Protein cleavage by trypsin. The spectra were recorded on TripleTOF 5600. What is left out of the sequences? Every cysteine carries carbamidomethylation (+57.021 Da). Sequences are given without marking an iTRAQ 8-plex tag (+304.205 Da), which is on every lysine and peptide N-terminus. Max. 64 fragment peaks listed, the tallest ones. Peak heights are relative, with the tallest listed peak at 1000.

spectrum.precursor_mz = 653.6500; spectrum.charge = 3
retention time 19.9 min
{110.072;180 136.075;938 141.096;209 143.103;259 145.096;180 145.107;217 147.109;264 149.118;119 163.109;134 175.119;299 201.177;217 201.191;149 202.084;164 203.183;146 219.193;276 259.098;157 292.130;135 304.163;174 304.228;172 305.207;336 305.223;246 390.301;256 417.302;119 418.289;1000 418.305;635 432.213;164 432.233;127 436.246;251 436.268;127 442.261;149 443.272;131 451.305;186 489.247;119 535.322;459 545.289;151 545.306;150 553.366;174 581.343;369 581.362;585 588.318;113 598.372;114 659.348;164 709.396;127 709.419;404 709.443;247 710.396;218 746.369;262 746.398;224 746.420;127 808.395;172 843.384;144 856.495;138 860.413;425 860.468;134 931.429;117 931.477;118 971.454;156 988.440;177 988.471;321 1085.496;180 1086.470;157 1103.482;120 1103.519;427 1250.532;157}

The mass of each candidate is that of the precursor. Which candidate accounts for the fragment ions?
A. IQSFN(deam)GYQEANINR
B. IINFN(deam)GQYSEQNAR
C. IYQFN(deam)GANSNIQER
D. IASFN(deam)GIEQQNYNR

Pick C, IYQFN(deam)GANSNIQER.

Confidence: strong
Fragment assignments: 136.075 imm. Y; 175.119 y1; 202.084 int(NS); 292.130 int(YQ); 304.163 y2; 390.301 a1; 418.289 b1; 432.213 y3; 545.306 y4; 553.366 a2; 581.362 b2; 659.348 y5; 709.419 b3; 746.369 y6; 843.384 y7-NH3; 856.495 b4; 860.413 y7; 931.477 y8; 971.454 y9-NH3; 988.471 y9; 1085.496 y10-H2O; 1086.470 y10-NH3; 1103.519 y10; 1250.532 y11